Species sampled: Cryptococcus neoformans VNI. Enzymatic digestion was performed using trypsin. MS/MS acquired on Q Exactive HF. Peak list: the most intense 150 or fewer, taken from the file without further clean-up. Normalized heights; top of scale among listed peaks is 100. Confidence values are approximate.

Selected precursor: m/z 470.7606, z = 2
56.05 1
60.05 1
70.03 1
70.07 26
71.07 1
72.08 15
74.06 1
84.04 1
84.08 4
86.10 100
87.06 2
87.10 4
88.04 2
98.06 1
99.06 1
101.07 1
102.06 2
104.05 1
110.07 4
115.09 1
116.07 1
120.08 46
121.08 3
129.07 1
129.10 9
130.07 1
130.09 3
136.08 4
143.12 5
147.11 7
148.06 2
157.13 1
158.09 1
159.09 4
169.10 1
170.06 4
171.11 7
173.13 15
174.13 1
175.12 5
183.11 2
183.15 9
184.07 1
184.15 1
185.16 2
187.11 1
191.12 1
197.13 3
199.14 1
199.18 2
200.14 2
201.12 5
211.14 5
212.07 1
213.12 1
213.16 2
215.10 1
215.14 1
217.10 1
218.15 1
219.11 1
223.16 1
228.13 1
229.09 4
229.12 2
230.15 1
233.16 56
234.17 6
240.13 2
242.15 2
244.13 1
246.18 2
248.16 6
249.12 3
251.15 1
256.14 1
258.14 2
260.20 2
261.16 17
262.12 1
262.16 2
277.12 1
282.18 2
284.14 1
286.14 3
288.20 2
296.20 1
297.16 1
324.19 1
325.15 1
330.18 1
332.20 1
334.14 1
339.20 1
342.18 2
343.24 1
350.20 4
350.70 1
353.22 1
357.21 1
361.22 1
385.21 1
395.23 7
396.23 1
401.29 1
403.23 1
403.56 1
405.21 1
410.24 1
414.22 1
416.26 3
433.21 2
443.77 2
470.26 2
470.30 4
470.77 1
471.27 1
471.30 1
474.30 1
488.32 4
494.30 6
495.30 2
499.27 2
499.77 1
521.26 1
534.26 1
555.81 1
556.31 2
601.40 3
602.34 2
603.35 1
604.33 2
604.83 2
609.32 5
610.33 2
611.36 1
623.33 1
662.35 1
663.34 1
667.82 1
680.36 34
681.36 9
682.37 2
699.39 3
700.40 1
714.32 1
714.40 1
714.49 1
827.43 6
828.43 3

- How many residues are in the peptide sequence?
  The peptide is 8 residues long.

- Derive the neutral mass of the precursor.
  Result 939.507 Da; calc: (m/z − 1.00728) × 2.

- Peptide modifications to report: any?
  None.

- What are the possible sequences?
  - LFADVFTK | 99%

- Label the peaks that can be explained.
  86.10 → imm(L/I)
233.16 → a2+
120.08 → imm(F)
680.36 → y6+
261.16 → b2+
72.08 → imm(V)
681.36 → y6+ M+1
129.10 → y1-H2O+
147.11 → y1+
395.23 → y3+
827.43 → y7+
248.16 → y2+
494.30 → y4+
234.17 → a2+ M+1
609.32 → y5+
87.10 → imm(L/I) M+1
84.08 → imm(K-NH3)
121.08 → imm(F) M+1
249.12 → int(FT)
286.14 → int(ADV)
130.09 → y1-NH3+
828.43 → y7+ M+1
262.16 → b2+ M+1
433.21 → int(FADV)
88.04 → imm(D)
495.30 → y4+ M+1
610.33 → y5+ M+1
682.37 → y6+ M+2
191.12 → int(FA-CO)
414.22 → y7++
405.21 → y7-H2O++
230.15 → y2-H2O+
662.35 → y6-H2O+
215.10 → int(DV)
187.11 → int(DV-CO)
663.34 → y6-NH3+
74.06 → imm(T)
219.11 → int(FA)
332.20 → b3+
396.23 → y3+ M+1
334.14 → int(FAD)

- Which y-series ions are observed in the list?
  y1, y2, y3, y4, y5, y6 and y7.